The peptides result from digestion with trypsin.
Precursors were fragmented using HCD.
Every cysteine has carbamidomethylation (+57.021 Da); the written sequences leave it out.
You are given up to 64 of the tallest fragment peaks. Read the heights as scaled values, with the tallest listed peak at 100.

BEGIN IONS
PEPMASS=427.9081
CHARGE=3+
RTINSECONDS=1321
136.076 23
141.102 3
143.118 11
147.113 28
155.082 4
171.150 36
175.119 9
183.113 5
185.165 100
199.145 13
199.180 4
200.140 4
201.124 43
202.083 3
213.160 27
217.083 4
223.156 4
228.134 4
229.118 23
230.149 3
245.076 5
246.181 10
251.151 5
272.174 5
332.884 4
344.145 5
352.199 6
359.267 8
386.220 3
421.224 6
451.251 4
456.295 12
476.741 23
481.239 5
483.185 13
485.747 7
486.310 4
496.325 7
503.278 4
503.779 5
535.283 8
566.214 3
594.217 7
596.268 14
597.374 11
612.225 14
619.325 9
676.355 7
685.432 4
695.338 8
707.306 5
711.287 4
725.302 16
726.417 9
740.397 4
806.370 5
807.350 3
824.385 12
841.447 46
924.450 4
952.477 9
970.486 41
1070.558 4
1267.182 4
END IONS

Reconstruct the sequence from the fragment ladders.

With a charge of 3+, the precursor at m/z 427.9081 amounts to 1280.702 Da as a neutral molecule.

y series, read from the C-terminus, beginning at water plus a proton (19.018):
y1 147.113: +128.095 = K
y2 246.181: +99.068 = V
y3 359.267: +113.086 = L/I
y4 496.325: +137.058 = H
y5 597.374: +101.049 = T
y6 726.417: +129.043 = E
y7 841.447: +115.030 = D
y8 970.486: +129.039 = E
Spacing between the final y ion and MH+: 311.22 = a stretch of undetermined residues

Putting the steps together: [gap 311.22]EDETHLVK. This is not a full sequence. Mass does not tell L from I, so L stands for either.

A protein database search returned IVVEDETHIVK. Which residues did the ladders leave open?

IVV weighs 311.221, for the gap of 311.22.
The whole peptide comes to 1280.698 Da, against 1280.702 measured.

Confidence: confident, 99%
Identified fragments: a2 (185.165), y7 (841.447), int VE-28 (201.124), y8 (970.486), int VV-28 (171.150), y1 (147.113), b2 (213.160), y8-18^2 (476.741), int VE (229.118), int DETH (483.185), int VV (199.145), y5 (597.374), y2 (246.181), y6 (726.417), y8-18 (952.477), y9^2 (535.283), y3 (359.267), y4 (496.325), y8^2 (485.747), int THI (352.199), y7^2 (421.224), int VED (344.145), int HI (251.151), int ETHI (481.239), int ED (245.076), int ED-28 (217.083), int HI-28 (223.156)